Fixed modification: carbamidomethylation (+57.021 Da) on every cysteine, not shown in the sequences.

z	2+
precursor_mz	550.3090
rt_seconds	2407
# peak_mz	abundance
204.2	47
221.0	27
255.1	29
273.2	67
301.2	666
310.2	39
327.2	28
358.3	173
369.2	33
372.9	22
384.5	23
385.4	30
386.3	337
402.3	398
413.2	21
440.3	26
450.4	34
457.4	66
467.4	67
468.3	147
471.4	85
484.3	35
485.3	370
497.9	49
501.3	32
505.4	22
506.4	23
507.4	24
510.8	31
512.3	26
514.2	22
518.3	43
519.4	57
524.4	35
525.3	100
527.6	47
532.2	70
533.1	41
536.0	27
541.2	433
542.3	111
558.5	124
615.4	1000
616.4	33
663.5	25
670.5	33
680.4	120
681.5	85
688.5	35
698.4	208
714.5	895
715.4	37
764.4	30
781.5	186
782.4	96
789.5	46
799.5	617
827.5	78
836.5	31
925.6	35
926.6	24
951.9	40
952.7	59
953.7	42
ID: GTNIVGGVTPGK
Estimated probability: 99%
Elemental formula: C47H82N14O16 | Monoisotopic mass: 1098.6033 Da | Mass error: +0.1 ppm | Share of listed intensity explained: 81% | Cleavages seen: 9 of 11 | Protein: Succinate--CoA ligase [ADP-forming] subunit alpha (sucD, P80865) | Organism: Bacillus subtilis | Measured neutral mass: 1098.603 Da
Assigned peaks: 615.4 is y7+ | 714.5 is y8+ | 301.2 is y3+ | 799.5 is b9+ | 541.2 is parent-H2O++ | 402.3 is y4+ | 485.3 is b5+ | 386.3 is b4+ | 698.4 is b8+ | 781.5 is b9-H2O+ | 358.3 is a4+ | 468.3 is b5-NH3+ | 558.5 is y6+ | 680.4 is b8-H2O+ | 525.3 is b6-NH3+ | 471.4 is y10++ | 827.5 is y9+ | 273.2 is b3+ | 457.4 is a5+ | 204.2 is y2+ | 715.4 is y8+ 13C | 484.3 is y5-NH3+ | 925.6 is a11+ | 616.4 is y7+ 13C | 369.2 is b4-NH3+ | 501.3 is y5+ | 255.1 is b3-H2O+

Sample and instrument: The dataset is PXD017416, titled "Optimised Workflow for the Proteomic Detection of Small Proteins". Source species: Bacillus subtilis subsp. subtilis str. 168. Cells sonicated; optional small-protein enrichment on 8.5 nm pore styrene-divinylbenzene resin; TCEP/iodoacetamide; digestion with trypsin, Lys-C or Arg-C (RapiGest in main experiment); C18 tips; nanoLC C18 20 cm; top20 CID on Orbitrap Elite or top10 HCD on Q Exactive. Conditions of this sample: strain: 168 trp+; material: cells; extract: trypsin digest; method: LTQ Orbitrap Elite, CID. Proteins were cut into peptides with trypsin. Fragmentation technique: CID. Fragment m/z values are accurate only to about 0.5.